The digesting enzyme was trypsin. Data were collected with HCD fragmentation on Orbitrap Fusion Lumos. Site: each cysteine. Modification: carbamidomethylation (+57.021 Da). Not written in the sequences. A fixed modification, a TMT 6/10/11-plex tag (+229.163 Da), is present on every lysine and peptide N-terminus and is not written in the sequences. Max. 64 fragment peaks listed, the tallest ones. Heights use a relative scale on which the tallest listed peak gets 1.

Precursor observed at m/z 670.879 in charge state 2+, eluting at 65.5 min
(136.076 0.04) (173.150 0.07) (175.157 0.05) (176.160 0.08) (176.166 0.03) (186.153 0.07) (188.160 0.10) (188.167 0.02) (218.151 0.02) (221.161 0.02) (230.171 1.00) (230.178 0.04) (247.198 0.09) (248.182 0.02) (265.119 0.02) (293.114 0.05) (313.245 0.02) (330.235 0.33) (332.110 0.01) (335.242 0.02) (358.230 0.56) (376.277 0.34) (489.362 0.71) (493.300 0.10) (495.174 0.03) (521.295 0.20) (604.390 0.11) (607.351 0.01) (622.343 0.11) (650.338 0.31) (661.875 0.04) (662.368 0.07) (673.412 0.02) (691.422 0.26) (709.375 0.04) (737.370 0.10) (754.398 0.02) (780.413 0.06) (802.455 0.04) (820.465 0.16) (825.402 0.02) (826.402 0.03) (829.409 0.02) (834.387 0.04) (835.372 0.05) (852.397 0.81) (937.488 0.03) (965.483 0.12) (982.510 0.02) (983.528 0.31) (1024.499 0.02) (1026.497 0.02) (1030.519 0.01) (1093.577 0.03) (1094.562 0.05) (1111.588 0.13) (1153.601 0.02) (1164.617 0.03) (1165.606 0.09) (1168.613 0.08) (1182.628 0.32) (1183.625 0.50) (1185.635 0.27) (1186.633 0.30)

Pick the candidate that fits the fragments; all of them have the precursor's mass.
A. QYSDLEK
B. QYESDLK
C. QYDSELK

B; QYESDLK.

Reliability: 99%
Peak labels: 136.076 Imm-Y; 230.171 whole tag; 265.119 internal YE-28; 293.114 internal YE; 330.235 a1; 332.110 internal ESD; 358.230 b1; 376.277 y1; 489.362 y2; 493.300 a2; 495.174 internal YESD; 521.295 b2; 604.390 y3; 622.343 a3; 650.338 b3; 661.875 parent-18^2; 662.368 parent-17^2; 673.412 y4-18; 691.422 y4; 709.375 a4; 737.370 b4; 802.455 y5-18; 820.465 y5; 834.387 b5-18; 835.372 b5-17; 852.397 b5; 937.488 a6; 965.483 b6; 983.528 y6